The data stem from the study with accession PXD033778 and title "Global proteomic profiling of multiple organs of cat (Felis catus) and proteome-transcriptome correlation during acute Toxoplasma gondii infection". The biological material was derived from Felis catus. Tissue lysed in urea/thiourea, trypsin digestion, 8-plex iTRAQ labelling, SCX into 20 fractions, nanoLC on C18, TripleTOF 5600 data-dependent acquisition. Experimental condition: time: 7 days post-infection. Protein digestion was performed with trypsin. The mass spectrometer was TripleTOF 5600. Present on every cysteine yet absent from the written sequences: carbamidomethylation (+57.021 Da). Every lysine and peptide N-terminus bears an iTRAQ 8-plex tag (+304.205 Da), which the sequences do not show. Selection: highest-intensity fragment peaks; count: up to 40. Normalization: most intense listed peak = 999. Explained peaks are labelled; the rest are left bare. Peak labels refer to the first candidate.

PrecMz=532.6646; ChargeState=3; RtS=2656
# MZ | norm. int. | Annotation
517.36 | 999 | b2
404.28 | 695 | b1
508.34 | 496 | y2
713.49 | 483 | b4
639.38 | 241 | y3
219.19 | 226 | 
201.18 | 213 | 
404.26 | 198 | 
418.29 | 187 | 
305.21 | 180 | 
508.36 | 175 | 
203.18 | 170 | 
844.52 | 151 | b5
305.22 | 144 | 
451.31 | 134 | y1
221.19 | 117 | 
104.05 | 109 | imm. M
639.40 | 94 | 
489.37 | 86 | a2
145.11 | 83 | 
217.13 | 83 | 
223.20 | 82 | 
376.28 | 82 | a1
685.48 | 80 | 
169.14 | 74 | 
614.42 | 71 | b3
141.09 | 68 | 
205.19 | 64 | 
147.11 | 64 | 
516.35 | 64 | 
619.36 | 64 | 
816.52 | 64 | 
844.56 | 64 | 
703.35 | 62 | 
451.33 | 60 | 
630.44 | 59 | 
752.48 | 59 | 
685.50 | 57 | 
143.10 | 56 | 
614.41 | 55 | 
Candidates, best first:
1. VIPVMLMGK	0.99
Modified residues: only the fixed ones
Chemical formula: C59[13C]14H130N16[15N]2O16S2
Theoretical neutral mass: 1594.9764 Da
Error: -2.8 ppm
Explained intensity: 54%
Backbone bonds with an ion: 8 of 8
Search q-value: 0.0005
Organism: Felis catus
Precursor neutral mass: 1594.972 Da
Residues the ladder does not order: none